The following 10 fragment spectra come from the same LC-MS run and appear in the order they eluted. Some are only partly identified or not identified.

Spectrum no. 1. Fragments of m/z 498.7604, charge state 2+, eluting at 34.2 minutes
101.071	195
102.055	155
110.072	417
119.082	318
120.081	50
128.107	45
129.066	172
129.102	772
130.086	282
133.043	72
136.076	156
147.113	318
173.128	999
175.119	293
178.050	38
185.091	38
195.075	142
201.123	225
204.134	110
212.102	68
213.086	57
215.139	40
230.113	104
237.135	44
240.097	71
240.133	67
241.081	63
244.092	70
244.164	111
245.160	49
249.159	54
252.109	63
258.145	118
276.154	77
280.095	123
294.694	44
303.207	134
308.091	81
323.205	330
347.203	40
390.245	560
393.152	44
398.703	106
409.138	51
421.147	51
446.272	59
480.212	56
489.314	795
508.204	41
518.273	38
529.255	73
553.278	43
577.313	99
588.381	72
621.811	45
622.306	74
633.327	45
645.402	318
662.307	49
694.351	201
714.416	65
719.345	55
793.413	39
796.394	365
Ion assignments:
175.12 y1 +R
390.25 y3 +SK
489.31 y4 +V
245.16 y4(2+)
588.38 y5 +V
294.69 y5(2+)
645.40 y6 +G
323.21 y6(2+)
796.39 y7 +C(+47.98)
398.70 y7(2+)
201.12 b2 +TV
409.14 b4 +C(+47.98)G
508.20 b5 +V
173.13 a2
480.21 a5
308.09 int VC(+47.98)G
Leading candidate: TVC(+47.98)GVVSKR
Estimated probability: 90%
Mods: trioxidation on C3
Elemental formula: C39H73N13O15S
Error: -0.7 ppm
Protein: Hexokinase-1 (Hk1, P17710)

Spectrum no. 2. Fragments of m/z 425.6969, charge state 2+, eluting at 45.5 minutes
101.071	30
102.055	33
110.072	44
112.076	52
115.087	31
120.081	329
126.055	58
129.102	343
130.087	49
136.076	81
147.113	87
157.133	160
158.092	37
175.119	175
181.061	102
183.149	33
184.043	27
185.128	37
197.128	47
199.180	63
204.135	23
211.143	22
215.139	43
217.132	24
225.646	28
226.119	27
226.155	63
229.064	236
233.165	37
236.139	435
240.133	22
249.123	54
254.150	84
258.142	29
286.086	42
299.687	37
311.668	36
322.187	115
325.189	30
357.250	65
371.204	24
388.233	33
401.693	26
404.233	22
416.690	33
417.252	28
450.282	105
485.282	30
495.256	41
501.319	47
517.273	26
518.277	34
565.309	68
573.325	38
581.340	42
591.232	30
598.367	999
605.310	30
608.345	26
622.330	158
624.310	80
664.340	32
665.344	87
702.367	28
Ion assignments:
175.12 y1 +R
322.19 y2 +F
450.28 y3 +K
565.31 y4 +D
622.33 y5 +G
311.67 y5(2+)
229.06 b2 +MN(-17.03)
286.09 b3 +G
158.09 y1-NH3
605.31 y5-NH3
416.69 precursor-H2O(2+)
120.08 immonium F
Leading candidate: MN(-17.03)GDKFR
Estimated probability: 70%

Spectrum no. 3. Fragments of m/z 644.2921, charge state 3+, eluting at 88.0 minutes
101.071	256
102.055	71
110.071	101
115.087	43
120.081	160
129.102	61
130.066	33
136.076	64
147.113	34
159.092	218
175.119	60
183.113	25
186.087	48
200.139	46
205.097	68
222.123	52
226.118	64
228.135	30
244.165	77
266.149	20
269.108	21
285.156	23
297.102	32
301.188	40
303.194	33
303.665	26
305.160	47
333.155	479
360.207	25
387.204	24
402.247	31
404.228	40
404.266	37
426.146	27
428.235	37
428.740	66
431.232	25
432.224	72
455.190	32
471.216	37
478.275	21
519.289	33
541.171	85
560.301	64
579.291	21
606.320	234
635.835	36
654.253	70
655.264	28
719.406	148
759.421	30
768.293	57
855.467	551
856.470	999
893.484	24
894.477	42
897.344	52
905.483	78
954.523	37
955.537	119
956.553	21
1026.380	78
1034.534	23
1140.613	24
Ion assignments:
175.12 y1 +R
404.27 y3 +KT
519.29 y4 +D
606.32 y5 +S
303.67 y5(2+)
719.41 y6 +I
360.21 y6(2+)
905.48 y7 +W
1034.53 y8 +E
297.10 b2 +(+27.99)-MH
426.15 b3 +E
541.17 b4 +D
654.25 b5 +I
768.29 b6 +N
897.34 b7 +E
1026.38 b8 +E
269.11 a2
387.20 int WIS
102.06 immonium E
110.07 immonium H
159.09 immonium W
Leading candidate: (+27.99)-MHEDINEEWISDKTR
Estimated probability: 85%
Mods: formylation on the N-terminus
Elemental formula: C81H123N23O30S
Error: +0.9 ppm
Protein: NADH-ubiquinone oxidoreductase 75 kDa subunit, mitochondrial (Ndufs1, Q91VD9)

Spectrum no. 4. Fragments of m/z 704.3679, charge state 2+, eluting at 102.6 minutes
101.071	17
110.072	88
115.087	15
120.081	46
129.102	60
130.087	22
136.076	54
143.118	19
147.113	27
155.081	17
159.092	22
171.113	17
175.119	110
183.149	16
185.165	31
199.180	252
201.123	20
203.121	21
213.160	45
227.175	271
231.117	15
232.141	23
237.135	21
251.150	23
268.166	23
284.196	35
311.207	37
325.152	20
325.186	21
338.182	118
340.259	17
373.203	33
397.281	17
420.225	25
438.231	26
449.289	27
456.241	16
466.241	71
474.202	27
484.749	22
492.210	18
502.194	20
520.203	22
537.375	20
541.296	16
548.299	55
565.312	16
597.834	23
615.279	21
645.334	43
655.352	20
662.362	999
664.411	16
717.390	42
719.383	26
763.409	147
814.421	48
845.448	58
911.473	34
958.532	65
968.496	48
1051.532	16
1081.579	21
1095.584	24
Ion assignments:
175.12 y1 +R
338.18 y2 +Y
466.24 y3 +Q
565.31 y4 +V
662.36 y5 +P
763.41 y6 +T
227.18 b2 +LL
340.26 b3 +L
397.28 b4 +G
373.20 y6-H2O(2+)
199.18 a2
143.12 int LG-CO
155.08 int GP
171.11 int LG
268.17 int LGP
284.20 int LLG
325.19 int PVQ
101.07 immonium Q
136.08 immonium Y
Leading candidate: LLLGPC(+47.98)TPVQYR
Estimated probability: 90%
Mods: trioxidation on C6
Elemental formula: C62H102N16O19S
Error: -1.1 ppm
Protein: Flavin-containing monooxygenase 5 (Fmo5, P97872)

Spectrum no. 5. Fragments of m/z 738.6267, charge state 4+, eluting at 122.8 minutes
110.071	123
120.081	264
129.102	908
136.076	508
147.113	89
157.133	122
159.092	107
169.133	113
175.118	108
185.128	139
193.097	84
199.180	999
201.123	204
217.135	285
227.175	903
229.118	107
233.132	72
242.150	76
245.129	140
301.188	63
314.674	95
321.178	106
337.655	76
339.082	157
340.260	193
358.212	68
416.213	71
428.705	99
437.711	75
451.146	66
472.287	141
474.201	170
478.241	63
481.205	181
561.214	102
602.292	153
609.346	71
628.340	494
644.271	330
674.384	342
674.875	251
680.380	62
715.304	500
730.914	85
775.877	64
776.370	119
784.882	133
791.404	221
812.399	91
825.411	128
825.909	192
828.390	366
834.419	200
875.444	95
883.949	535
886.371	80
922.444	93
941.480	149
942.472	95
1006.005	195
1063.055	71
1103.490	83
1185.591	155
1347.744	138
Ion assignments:
147.11 y1 +K
321.18 y3 +SS
481.21 y4 +C(+57.02)
644.27 y5 +Y
715.30 y6 +A
828.39 y7 +L
941.48 y8 +L
1185.59 y10 +PF
875.44 y16(2+)
561.21 b5
337.66 b6(2+) +I
437.71 b8(2+) +VT
784.88 b16(2+)
834.42 b17(2+) +V
883.95 b18(2+) +V
1006.01 b20(2+) +PF
129.10 y1-H2O
428.71 b8-H2O(2+)
478.24 b9-H2O(2+)
775.88 b16-H2O(2+)
776.37 b16-NH3(2+)
825.41 b17-H2O(2+)
825.91 b17-NH3(2+)
358.21 int PFL
110.07 immonium H
120.08 immonium F
136.08 immonium Y
Leading candidate: N(+0.98)NHGHIVTVASAAGHTVVPFLLAYC(+57.02)SSK
Estimated probability: 60%
Not ruled out: NN(+0.98)HGHIVTVASAAGHTVVPFLLAYC(+57.02)SSK - 35%
Localization is not certain.
Protein: Estradiol 17-beta-dehydrogenase 11 (Hsd17b11, Q9EQ06)

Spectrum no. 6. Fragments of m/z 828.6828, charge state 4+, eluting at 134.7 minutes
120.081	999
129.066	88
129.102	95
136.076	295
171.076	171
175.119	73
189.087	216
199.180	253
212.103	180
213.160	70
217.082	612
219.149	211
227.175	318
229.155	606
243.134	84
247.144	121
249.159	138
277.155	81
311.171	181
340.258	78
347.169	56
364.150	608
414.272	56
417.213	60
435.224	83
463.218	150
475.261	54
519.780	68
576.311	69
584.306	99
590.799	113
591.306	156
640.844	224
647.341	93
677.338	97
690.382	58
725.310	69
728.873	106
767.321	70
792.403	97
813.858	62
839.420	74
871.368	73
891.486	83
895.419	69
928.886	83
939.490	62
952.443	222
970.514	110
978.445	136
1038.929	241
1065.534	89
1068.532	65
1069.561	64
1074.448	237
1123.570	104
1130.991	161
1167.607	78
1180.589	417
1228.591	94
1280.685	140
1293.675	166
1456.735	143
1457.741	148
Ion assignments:
229.16 y2 +PL
414.27 y4 +GK
839.42 y7 +C(+57.02)HQ
1123.57 y10 +GIN
1180.59 y11 +G
590.80 y11(2+)
1293.68 y12 +I
647.34 y12(2+)
1456.74 y13 +Y
728.87 y13(2+)
217.08 b2 +TD
364.15 b3 +F
463.22 b4 +V
189.09 a2
435.22 a4
212.10 int PN
213.16 int VL
219.15 int FV-CO
243.13 int LE
247.14 int FV
249.16 int IY-CO
277.16 int IY
311.17 int PNV
120.08 immonium F
136.08 immonium Y
591.31 y11(2+) 13C
1457.74 y13 13C
Leading candidate: TDFVLEFPRPVMPNVIYIGGINC(+57.02)HQGKPL
Estimated probability: 90%
Mods: carbamidomethylation on C23
Elemental formula: C152H235N39O40S2
Error: +0.8 ppm
Protein: UDP-glucuronosyltransferase 1A7 (Ugt1a7, Q6ZQM8)
Specificity: one end was not made by the enzyme

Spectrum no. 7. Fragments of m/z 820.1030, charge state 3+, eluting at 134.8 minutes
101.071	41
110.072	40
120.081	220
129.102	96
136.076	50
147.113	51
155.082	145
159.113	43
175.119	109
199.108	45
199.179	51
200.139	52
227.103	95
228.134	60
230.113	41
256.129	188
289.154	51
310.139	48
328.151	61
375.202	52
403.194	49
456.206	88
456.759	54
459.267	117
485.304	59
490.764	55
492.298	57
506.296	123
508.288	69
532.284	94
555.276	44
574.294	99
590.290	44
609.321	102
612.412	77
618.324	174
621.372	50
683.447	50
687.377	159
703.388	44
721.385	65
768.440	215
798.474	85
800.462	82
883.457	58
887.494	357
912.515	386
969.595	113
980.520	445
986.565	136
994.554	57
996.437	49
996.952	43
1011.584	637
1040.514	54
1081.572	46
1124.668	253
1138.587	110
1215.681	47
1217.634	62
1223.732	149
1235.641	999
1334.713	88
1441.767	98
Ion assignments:
175.12 y1 +R
459.27 y4 +NGL
574.29 y5 +D
687.38 y6 +L
800.46 y7 +I
887.49 y8 +S
986.57 y9 +V
1215.68 y11 +TQ
1441.77 y13 +PE
721.39 y13(2+)
590.29 b6
155.08 b2-H2O
310.14 int PET-H2O
328.15 int PET
456.21 int PETQ
555.28 int PETQV
101.07 immonium Q
120.08 immonium F
Leading candidate: ATFAQALQSVPETQVSILDNGLR
Estimated probability: 99%
Mods: none
Elemental formula: C107H176N30O36
Error: +0.3 ppm
Protein: Cytochrome b-c1 complex subunit 1, mitochondrial (Uqcrc1, Q9CZ13)
Specificity: one end was not made by the enzyme

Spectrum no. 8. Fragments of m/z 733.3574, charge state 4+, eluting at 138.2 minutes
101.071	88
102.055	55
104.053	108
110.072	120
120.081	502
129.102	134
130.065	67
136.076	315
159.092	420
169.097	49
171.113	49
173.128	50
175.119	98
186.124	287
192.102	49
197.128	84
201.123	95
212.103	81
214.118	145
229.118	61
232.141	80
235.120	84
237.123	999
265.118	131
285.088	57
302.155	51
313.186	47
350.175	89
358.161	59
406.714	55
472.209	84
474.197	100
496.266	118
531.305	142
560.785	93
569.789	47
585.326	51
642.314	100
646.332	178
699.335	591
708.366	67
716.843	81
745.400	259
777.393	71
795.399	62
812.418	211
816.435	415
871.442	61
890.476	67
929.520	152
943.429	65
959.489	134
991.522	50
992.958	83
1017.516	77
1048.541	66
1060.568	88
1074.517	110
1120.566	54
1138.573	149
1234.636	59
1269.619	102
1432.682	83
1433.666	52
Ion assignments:
175.12 y1 +R
472.21 y3 +HC(+57.02)
642.31 y5 +GL
699.34 y6 +G
350.18 y6(2+)
812.42 y7 +I
406.71 y7(2+)
959.49 y8 +F
1074.52 y9 +D
1432.68 y12 +PNF
716.84 y12(2+)
871.44 y15(2+) +PVL
708.37 y18(3+) +FPH
265.12 b2 +TY
795.40 y7-NH3
237.12 a2
171.11 int IG
197.13 int PV
201.12 int DL-CO
212.10 int PN
229.12 int DL
235.12 int PH
358.16 int DLE
474.20 int PNFD
102.06 immonium E
110.07 immonium H
120.08 immonium F
136.08 immonium Y
159.09 immonium W
Leading candidate: TYWDLEFPHPVLPNFDFIGGLHC(+57.02)R
Estimated probability: 90%
Mods: carbamidomethylation on C23
Elemental formula: C139H192N34O35S
Error: -0.2 ppm
Protein: UDP-glucuronosyltransferase (Ugt2b34, Q8K154)

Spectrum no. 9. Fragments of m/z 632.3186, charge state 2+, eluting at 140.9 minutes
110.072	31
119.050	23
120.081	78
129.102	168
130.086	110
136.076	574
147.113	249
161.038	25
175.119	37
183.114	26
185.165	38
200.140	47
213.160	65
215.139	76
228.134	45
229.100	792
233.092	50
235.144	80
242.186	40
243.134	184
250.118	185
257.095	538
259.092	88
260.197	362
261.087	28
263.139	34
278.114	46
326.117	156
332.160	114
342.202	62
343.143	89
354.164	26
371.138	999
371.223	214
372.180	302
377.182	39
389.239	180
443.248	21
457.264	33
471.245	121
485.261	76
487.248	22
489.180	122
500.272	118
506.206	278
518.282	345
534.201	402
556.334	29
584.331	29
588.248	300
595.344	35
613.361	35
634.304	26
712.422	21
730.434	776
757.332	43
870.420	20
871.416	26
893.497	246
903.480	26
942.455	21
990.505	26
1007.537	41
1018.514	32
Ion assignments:
147.11 y1 +K
260.20 y2 +L
389.24 y3 +E
518.28 y4 +E
730.43 y6 +VL
893.50 y7 +Y
1007.54 y8 +N
257.10 b2 +C(+39.99)L
371.14 b3 +N
534.20 b4 +Y
129.10 y1-H2O
130.09 y1-NH3
242.19 y2-H2O
500.27 y4-H2O
613.36 y5-H2O
712.42 y6-H2O
990.51 y8-NH3
229.10 a2
343.14 a3
506.21 a4
185.17 int VL-CO
200.14 int LN-CO
213.16 int VL
215.14 int LE-CO
228.13 int LN
235.14 int YV-CO
243.13 int LE
250.12 int NY-CO
259.09 int EE
263.14 int YV
278.11 int NY
342.20 int VLE
354.16 int LEE-H2O
372.18 int LEE
377.18 int NYV
471.25 int VLEE
485.26 int LEEL
136.08 immonium Y
Leading candidate: C(+39.99)LNYVLEELK
Estimated probability: 75%

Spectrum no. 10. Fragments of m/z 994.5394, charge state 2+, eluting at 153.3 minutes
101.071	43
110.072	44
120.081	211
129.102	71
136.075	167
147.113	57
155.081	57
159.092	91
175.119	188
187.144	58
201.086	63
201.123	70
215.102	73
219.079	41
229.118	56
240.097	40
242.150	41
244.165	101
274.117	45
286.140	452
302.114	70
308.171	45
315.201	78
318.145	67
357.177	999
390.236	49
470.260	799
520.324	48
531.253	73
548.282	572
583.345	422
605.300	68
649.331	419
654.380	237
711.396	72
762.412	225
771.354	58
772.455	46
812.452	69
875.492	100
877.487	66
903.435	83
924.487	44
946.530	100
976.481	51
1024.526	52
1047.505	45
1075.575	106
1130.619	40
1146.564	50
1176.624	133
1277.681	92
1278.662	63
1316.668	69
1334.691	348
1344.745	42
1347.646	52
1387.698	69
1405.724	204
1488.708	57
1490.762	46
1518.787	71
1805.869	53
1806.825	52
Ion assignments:
175.12 y1 +R
548.28 y4 +PFE
649.33 y5 +T
762.41 y6 +L
875.49 y7 +I
946.53 y8 +A
1075.58 y9 +E
1176.62 y10 +T
1277.68 y11 +T
1334.69 y12 +G
1405.72 y13 +A
215.10 b2 +(+27.99)-SV
286.14 b3 +A
357.18 b4 +A
470.26 b5 +L
583.35 b6 +L
654.38 b7 +A
711.40 b8 +G
812.45 b9 +T
531.25 y4-NH3
1316.67 y12-H2O
1024.53 b11-H2O
201.09 int EA
242.15 int VAA
120.08 immonium F
Leading candidate: (+27.99)-SVAALLAGTTEAILTPFER
Estimated probability: 90%
Mods: formylation on the N-terminus
Elemental formula: C89H146N22O29
Error: +0.8 ppm
Protein: Mitochondrial nicotinamide adenine dinucleotide transporter SLC25A51 (Slc25a51, Q5HZI9)

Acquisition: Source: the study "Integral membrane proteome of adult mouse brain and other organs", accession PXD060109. Taxonomy: Mus musculus. Conditions of this sample: genotype: wild type; material: kidney; extract: integral membrane fraction (carbonate-extracted); time: adult. The proteins were cleaved with trypsin.